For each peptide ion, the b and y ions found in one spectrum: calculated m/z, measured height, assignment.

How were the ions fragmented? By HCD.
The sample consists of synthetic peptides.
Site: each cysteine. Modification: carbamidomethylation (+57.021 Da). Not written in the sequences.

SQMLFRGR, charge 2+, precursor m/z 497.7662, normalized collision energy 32
[175.119:51] y1;[216.098:100] b2;[232.140:18] y2;[324.701:6] y5(2+);
[347.138:27] b3;[388.242:4] y3;[390.221:13] y6(2+);[454.250:12] y7(2+);
[460.222:5] b4;[535.310:9] y4;[648.394:10] y5;[779.435:16] y6;
[820.413:7] b7

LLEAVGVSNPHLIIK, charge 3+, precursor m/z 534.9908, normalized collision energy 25
[147.113:7] y1;[227.175:52] b2;[260.197:10] y2;[356.218:12] b3;
[360.742:2] y6(2+);[373.281:6] y3;[417.763:3] y7(2+);[427.255:11] b4;
[461.279:16] y8(2+);[486.365:4] y4;[510.814:8] y9(2+);[526.324:4] b5;
[539.324:65] y10(2+);[583.345:2] b6;[588.859:46] y11(2+);[623.424:3] y5;
[624.377:39] y12(2+);[688.898:100] y13(2+);[720.477:23] y6;[745.440:21] y14(2+);
[834.520:8] y7;[921.552:36] y8;[1020.620:4] y9;[1077.641:21] y10;
[1117.600:4] b11;[1176.710:2] y11;[1230.684:4] b12

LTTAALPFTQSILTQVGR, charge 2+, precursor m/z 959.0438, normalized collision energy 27
[175.119:3] y1;[232.140:7] y2;[458.261:25] b5;[459.267:8] y4;
[571.345:14] b6;[673.399:7] y6;[673.875:13] y12(2+);[730.417:7] y13(2+);
[873.515:5] y8;[1001.574:4] y9;[1102.621:7] y10;[1346.743:100] y12;
[1458.820:28] b14;[1459.827:11] y13;[1530.864:4] y14

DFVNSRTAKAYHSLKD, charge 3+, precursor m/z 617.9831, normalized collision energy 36
[134.045:13] y1;[262.140:73] y2;[263.103:100] b2;[300.161:7] y5(2+);
[362.171:7] b3;[375.224:13] y3;[381.693:3] y6(2+);[417.211:6] y7(2+);
[462.256:28] y4;[481.259:2] y8(2+);[545.786:10] b10(2+);[599.315:40] y5;
[627.317:2] b11(2+);[645.352:2] y11(2+);[688.868:17] y12(2+);[695.847:18] b12(2+);
[719.347:5] b6;[739.363:16] b13(2+);[745.889:58] y13(2+);[762.378:12] y6;
[795.423:63] y14(2+);[820.395:4] b7;[833.415:14] y7;[868.958:2] y15(2+);
[891.432:9] b8;[961.510:6] y8;[1019.527:8] b9;[1032.547:2] y9;
[1090.564:4] b10;[1133.595:4] y10;[1253.627:3] b11